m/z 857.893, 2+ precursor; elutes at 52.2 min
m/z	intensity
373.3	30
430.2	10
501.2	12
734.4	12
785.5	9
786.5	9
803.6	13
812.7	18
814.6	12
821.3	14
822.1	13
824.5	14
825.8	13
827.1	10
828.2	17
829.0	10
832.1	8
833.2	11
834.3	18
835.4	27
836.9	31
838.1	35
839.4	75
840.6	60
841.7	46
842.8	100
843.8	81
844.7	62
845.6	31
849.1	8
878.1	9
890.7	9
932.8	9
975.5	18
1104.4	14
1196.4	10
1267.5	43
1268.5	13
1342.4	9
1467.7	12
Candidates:
#1 SC[Carbamidomethyl]SIYENC[Carbamidomethyl]SIKPEK 0.99
Elemental formula: C71H115N19O26S2
Calculated mass: 1713.7702 Da
Bonds covered: 7 of 13
Protein's organism: Saccharomyces cerevisiae
Measured neutral mass: 1713.771 Da
Annotated peaks: 373.3 (y3), 430.2 (b4-H2O), 501.2 (y4), 734.4 (y12++), 814.6 (y13++), 849.1 (parent-H2O++), 975.5 (y8), 1104.4 (y9), 1196.4 (b10-H2O), 1267.5 (y10), 1268.5 (y10 13C), 1342.4 (b11), 1467.7 (y12)

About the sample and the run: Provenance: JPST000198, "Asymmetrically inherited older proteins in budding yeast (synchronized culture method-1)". In terms of species, the sample is from Saccharomyces cerevisiae. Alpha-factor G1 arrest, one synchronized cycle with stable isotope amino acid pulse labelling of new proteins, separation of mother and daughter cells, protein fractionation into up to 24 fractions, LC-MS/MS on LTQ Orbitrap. Sample details: material: daughter cells; treatment: alpha-factor synchronization; time: one cell cycle after G1 release; fraction: fraction 11. Protein digestion was performed with trypsin. Note that the instrument was LTQ Orbitrap. Low-resolution MS/MS; allow 0.5 m/z on fragment masses.